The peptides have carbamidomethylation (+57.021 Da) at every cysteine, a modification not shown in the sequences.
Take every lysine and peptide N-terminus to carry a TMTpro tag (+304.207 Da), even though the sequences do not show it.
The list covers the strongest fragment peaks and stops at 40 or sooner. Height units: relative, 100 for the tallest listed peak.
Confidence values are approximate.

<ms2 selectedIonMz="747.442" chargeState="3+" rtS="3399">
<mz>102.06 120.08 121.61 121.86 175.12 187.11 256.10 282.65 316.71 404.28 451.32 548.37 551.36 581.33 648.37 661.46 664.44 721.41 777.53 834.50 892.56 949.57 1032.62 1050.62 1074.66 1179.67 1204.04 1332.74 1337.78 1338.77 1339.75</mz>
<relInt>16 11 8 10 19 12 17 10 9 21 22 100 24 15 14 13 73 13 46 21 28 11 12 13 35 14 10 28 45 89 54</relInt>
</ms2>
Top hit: VFLLDGTEVSVDLPK [confident]
PTMs: only the fixed ones
Calculated mass: 2239.2961 Da
Explained intensity: 51%
Cleavages seen: 11 of 14
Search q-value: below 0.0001
Neutral mass: 2239.304 Da
Annotated peaks: y1 +K (451.32), y2 +P (548.37), y3 +L (661.46), b1 +V (404.28), b2 +F (551.36), b3 +L (664.44), b4 +L (777.53), b5 +D (892.56), b6 +G (949.57), b7 +T (1050.62), b8 +E (1179.67), b7-18 (1032.62), int. VS (187.11), imm. E (102.06), imm. F (120.08)

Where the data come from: The sample comes from Mus musculus. Sample conditions: material: medial prefrontal cortex. Proteins were proteolysed with trypsin. Instrument: Orbitrap Fusion Lumos.